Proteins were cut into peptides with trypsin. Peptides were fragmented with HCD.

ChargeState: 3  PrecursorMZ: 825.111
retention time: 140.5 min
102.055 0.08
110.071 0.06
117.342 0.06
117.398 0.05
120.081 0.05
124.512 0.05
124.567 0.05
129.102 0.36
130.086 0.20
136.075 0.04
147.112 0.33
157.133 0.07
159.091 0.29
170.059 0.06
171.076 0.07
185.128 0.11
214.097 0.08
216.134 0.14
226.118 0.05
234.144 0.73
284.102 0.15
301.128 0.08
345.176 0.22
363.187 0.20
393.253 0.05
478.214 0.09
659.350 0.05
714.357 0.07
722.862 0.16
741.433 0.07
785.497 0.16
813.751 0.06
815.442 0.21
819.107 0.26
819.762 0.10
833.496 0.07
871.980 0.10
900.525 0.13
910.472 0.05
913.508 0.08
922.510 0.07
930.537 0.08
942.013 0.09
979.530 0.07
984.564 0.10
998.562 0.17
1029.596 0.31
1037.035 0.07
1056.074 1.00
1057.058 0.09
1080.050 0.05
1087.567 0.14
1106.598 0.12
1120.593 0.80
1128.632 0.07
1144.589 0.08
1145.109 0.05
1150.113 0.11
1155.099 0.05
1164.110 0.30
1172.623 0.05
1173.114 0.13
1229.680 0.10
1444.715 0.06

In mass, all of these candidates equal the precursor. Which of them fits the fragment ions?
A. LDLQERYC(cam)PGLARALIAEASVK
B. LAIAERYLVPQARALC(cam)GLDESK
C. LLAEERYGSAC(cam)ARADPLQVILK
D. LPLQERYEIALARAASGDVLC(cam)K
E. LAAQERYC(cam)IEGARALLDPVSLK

Chosen: B (LAIAERYLVPQARALC(cam)GLDESK).

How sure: firm, 99%
Peaks accounted for: 102.055 [imm(E)] | 129.102 [y1-H2O] | 130.086 [y1-NH3] | 136.075 [imm(Y)] | 147.112 [y1] | 157.133 [a2] | 185.128 [b2] | 216.134 [y2-H2O] | 226.118 [internal PQ] | 234.144 [y2] | 345.176 [y3-H2O] | 363.187 [y3] | 478.214 [y4] | 722.862 [y13++] | 741.433 [b13++] | 819.107 [prec-H2O+++] | 833.496 [b15++] | 910.472 [y16++] | 913.508 [b16++] | 930.537 [b8] | 942.013 [b17++] | 998.562 [b18++] | 1056.074 [b19++] | 1080.050 [y19-NH3++] | 1120.593 [b20++] | 1145.109 [y20++] | 1155.099 [b21-H2O++] | 1164.110 [b21++] | 1444.715 [y13]